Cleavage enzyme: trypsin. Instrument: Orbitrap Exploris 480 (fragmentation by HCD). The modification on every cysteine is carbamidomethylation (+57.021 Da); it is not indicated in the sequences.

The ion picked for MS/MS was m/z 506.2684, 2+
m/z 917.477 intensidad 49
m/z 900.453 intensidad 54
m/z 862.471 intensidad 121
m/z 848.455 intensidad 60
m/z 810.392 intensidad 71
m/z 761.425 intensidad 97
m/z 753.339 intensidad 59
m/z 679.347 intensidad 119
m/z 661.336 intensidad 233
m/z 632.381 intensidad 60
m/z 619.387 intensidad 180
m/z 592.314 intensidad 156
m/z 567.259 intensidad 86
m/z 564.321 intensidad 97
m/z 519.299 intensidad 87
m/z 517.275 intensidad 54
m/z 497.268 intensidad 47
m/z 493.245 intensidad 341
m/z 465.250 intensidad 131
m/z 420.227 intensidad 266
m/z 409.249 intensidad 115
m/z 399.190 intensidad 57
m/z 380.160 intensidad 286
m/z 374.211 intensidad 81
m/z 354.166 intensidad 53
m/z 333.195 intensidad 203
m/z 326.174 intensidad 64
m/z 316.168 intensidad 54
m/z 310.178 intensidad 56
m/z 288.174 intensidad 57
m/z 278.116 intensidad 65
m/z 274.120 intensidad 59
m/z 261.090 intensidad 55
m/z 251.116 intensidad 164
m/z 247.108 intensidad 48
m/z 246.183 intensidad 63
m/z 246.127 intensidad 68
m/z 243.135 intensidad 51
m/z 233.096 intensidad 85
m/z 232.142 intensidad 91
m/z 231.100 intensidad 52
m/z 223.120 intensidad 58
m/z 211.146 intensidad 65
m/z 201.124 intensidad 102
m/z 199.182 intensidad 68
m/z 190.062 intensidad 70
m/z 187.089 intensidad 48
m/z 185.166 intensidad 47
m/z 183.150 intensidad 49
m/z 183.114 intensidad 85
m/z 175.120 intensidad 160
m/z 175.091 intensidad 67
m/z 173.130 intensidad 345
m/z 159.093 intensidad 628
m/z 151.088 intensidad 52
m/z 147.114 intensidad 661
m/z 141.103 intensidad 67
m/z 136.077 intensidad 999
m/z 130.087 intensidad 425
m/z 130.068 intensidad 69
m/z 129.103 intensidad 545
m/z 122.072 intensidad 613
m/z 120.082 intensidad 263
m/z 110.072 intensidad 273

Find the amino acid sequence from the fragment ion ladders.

Precursor m/z 506.2684, charge 2+, neutral mass 1010.522 Da.

y series, read from the C-terminus, starting from water plus a proton (19.018):
y1 147.114: +128.096 = K
y2 333.195: +186.081 = W
y3 420.227: +87.032 = S
y4 519.299: +99.072 = V
y5 632.381: +113.082 = L/I
y7 848.455: +216.074 = maybe D + T, or E + S; order not shown
Beyond the last y ion, up to the whole peptide (MH+): 163.07 = perhaps Y

Reading from the N-terminal end, the b series starts at a proton (1.007):
b ion 380.160: +379.153 = a gap that this step does not resolve
b ion 493.245: +113.085 = L/I
b ion 592.314: +99.069 = V
b ion 679.347: +87.033 = S
From: last b ion; to: whole peptide (MH+ - H2O); difference: 314.17 = maybe K + W; order not shown

The steps fix [163.07][216.074]LVSWK, where a mass stands for residues that they leave open. L stands for leucine or isoleucine, which have the same mass.

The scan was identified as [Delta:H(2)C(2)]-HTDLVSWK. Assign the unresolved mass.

The gap of 163.07 is [Delta:H(2)C(2)]-H, calculated 163.075.
The gap of 216.074 is TD, calculated 216.075.
The whole peptide comes to 1010.519 Da, against 1010.522 measured.

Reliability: very likely, 90%
Peak identities:
- immonium H, 110.072
- y1-H2O, 129.103
- y1-NH3, 130.087
- y1, 147.114
- immonium W, 159.093
- y2-NH3, 316.168
- y2, 333.195
- y6++, 374.211
- b3, 380.160
- y3, 420.227
- a4, 465.250
- b4, 493.245
- precursor-H2O++, 497.268
- y4, 519.299
- a5, 564.321
- b5, 592.314
- y5, 632.381
- b6-H2O, 661.336
- b6, 679.347
- y7, 848.455